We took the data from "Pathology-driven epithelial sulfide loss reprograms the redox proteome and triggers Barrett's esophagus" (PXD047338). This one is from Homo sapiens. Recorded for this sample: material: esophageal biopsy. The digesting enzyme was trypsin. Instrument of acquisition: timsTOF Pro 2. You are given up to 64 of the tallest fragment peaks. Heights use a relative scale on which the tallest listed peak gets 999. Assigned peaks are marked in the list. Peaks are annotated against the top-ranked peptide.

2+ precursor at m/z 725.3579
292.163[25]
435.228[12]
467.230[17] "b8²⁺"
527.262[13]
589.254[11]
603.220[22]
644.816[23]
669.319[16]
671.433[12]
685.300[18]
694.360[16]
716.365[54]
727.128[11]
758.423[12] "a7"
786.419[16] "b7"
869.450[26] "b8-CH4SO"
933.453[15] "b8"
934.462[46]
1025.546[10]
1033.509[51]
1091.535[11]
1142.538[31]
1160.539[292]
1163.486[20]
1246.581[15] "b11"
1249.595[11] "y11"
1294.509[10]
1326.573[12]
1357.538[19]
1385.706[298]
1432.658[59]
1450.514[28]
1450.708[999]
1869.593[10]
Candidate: LSNRPAFM(+15.99)PSEGK (moderate, 65%); alternatively ISNRPAFM(+15.99)PSEGK (very weak, 25%)
Leucine and isoleucine cannot be told apart here.
Neutral mass: 1448.701 Da